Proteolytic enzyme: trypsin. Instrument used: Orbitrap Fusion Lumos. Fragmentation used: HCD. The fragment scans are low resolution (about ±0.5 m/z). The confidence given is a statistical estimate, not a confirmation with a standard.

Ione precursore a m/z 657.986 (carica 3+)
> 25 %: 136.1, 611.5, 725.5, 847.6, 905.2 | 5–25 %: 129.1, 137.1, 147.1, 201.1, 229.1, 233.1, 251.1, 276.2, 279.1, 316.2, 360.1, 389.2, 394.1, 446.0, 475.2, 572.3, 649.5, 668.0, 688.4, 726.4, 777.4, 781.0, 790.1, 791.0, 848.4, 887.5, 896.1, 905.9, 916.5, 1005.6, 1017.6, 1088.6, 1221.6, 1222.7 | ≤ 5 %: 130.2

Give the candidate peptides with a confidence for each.
YDDEDISEDIKFLLEK
Probability correct: 0.99

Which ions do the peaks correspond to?
immonium Y at 136.1, y(14)++ at 847.6, y(15)++ at 905.2, y(12)++ at 725.5, y(10)++ at 611.5, b(2) at 279.1, a(2) at 251.1, y(10) at 1221.6, y(11)++ at 668.0, y(13)++ at 790.1, y(10) isotope at 1222.7, y(5) at 649.5, y(1) at 147.1, b(8)-H2O++ at 475.2, b(3) at 394.1, y(15)-H2O++ at 896.1, y(7)++ or y(11)+++ at 446.0, y(6) at 777.4, y(1)-H2O at 129.1, y(2) at 276.2, y(3) at 389.2, y(8) at 1005.6, y(13)-H2O++ at 781.0

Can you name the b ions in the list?
b2 and b3.

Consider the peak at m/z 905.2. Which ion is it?
That peak, m/z 905.2, is y(15)++: the last 15 residues (DDEDISEDIKFLLEK), charge 2+.